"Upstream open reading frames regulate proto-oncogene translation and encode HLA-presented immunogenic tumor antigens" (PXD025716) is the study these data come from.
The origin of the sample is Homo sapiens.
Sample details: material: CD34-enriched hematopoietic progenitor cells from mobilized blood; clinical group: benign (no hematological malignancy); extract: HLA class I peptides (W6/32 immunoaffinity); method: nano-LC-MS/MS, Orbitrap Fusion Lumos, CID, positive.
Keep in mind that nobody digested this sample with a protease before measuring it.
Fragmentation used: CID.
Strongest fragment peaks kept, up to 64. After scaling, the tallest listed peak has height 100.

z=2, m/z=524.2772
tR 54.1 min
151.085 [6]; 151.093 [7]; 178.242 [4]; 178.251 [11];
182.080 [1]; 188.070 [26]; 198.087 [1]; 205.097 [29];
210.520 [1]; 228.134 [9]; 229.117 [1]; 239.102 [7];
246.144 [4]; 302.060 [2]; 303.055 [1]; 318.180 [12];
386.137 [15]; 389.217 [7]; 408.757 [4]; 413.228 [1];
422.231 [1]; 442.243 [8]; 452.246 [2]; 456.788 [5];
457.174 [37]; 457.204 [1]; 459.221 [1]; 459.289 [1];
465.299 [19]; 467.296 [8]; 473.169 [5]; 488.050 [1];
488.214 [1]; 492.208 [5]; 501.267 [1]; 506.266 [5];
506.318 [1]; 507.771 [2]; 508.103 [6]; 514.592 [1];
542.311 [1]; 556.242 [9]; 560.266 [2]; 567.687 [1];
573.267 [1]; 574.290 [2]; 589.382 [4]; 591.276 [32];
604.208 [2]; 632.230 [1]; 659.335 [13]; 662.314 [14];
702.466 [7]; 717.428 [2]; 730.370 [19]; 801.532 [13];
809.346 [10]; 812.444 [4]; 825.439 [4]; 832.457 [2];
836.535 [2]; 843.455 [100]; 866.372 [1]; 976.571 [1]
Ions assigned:
ion	m/z
y1	205.097
y2	318.180
y3	389.217
y6	717.428
y7	832.457
y8 2+	452.246
b5	459.221
b6	560.266
b7	659.335
b8	730.370
b9	843.455
b9 2+	422.231
b3-H2O	198.087
b9-H2O	825.439
b9-H2O 2+	413.228
Assignment: GSADKTVALW
P(correct): 99%
Mods: none | Error: +0.2 ppm | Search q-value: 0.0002 | Neutral mass: 1046.540 Da | Order not fixed by the main ion series: G1-S2
Another precursor seems to contribute: FSEQVAM(+15.99)GY/2 at m/z 524.23, with y1 182.080, y2 239.102, y3 386.137, y4 457.174, b4 492.208, y5 556.242, b5 591.276, b6 662.314, b7 809.346, b8 866.372